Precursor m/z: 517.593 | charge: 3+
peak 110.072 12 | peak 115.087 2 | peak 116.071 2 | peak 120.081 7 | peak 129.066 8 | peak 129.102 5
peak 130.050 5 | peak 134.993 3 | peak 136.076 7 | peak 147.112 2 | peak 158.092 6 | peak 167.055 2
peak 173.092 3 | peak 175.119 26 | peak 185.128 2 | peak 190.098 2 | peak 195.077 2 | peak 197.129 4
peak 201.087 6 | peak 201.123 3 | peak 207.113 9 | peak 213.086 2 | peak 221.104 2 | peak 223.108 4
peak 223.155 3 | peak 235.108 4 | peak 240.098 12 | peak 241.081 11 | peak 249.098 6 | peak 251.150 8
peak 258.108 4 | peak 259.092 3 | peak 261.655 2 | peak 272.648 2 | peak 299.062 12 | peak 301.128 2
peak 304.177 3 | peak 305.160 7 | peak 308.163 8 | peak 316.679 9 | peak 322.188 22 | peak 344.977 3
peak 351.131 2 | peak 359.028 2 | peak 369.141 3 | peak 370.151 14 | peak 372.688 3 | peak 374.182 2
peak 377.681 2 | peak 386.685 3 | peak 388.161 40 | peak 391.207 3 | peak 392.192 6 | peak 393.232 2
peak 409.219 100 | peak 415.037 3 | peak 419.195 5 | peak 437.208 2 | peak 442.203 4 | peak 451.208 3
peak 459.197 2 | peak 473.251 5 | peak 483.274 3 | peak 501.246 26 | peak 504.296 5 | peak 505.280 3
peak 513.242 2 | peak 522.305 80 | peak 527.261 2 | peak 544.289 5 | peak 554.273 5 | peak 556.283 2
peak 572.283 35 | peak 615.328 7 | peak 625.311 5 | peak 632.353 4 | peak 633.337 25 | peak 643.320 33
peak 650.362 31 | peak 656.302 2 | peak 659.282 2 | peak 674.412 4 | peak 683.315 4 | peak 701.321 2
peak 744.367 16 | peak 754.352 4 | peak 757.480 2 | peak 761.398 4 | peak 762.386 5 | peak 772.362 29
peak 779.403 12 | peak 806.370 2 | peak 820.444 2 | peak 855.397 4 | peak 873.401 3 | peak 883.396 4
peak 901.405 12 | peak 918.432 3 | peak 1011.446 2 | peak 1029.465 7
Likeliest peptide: SYHLAAEEQLSFR, probability 0.99
Modified residues: none | Formula: C69H103N19O22 | Intensity explained: 83% | Source protein: T-cell surface glycoprotein CD1e, membrane-associated (CD1E, P15812) | Protein's organism: Homo sapiens | Neutral mass: 1549.757 Da
What each peak is: 110.072 (H immonium), 120.081 (F immonium), 136.076 (Y immonium), 158.092 (y1-NH3), 173.092 (int(AE-CO)), 175.119 (y1), 185.128 (int(LA)), 201.087 (int(AE)), 201.123 (int(LS)), 207.113 (int(SF-CO)), 223.108 (a2), 223.155 (int(HL-CO)), 235.108 (int(SF)), 240.098 (int(EQ-H2O)), 241.081 (int(EE-H2O)), 251.150 (int(HL)), 258.108 (int(EQ)), 259.092 (int(EE)), 261.655 (y4(2+)), 301.128 (int(YH)), 304.177 (y2-H2O), 305.160 (y2-NH3), 316.679 (y5-H2O(2+)), 322.188 (y2), 370.151 (b3-H2O), 377.681 (b7-H2O(2+)), 386.685 (b7(2+)), 388.161 (b3), 391.207 (y3-H2O), 392.192 (y3-NH3), 409.219 (y3), 442.203 (b8-H2O(2+)), 451.208 (b8(2+)), 473.251 (a4), 501.246 (b4), 504.296 (y4-H2O), 505.280 (y4-NH3), 522.305 (y4), 544.289 (a5), 554.273 (b5-H2O), 572.283 (b5), 615.328 (a6), 625.311 (b6-H2O), 632.353 (y5-H2O), 633.337 (y5-NH3), 643.320 (b6), 650.362 (y5), 744.367 (a7), 754.352 (b7-H2O), 761.398 (y6-H2O), 772.362 (b7), 779.403 (y6), 883.396 (b8-H2O), 901.405 (b8), 1011.446 (b9-H2O), 1029.465 (b9)

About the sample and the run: The sample under study is from Homo sapiens. MS2 fragmentation method: HCD.